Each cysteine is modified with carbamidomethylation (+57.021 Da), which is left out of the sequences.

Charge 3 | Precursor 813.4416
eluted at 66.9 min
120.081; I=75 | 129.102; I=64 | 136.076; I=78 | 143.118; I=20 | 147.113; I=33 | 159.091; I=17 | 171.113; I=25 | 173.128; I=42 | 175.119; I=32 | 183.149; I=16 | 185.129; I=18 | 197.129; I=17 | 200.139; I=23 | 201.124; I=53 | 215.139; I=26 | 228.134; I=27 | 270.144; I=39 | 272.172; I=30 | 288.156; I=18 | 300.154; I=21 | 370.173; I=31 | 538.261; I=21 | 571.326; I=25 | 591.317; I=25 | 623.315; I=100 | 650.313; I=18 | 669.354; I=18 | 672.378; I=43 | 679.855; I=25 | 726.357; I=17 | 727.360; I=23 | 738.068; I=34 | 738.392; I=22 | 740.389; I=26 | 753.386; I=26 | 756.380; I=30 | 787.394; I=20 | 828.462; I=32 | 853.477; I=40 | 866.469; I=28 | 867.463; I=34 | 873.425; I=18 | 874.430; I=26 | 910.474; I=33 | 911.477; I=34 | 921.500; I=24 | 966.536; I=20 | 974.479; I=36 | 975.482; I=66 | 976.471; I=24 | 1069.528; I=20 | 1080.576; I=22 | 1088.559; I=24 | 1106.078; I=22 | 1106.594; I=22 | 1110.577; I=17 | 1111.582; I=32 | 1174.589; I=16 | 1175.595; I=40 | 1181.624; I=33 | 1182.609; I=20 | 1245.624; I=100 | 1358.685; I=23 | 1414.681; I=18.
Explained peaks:
- 147.11: y1
- 571.33: y5
- 672.38: y6
- 787.39: y7
- 1245.62: y11
- 623.32: y11^2
- 1358.69: y12
- 679.86: y12^2
- 828.46: y15^2
- 921.50: y17^2
- 1106.08: y21^2
- 228.13: b3
- 129.10: y1-H2O
- 1181.62: y11-CH4SO
- 591.32: y11-CH4SO^2
- 200.14: a3
- 370.17: int. PSNA
Proposed sequence: GGLPSNASVLAILPM[+15.9949]TLDTPGNRK (confidence 0.90)
PTMs: oxidation on M15
Calculated monoisotopic mass: 2437.2999 Da
Mass error: +1.3 ppm
Matched intensity: 32%

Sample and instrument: Proteins were digested with trypsin. Tandem mass spectra were obtained by HCD.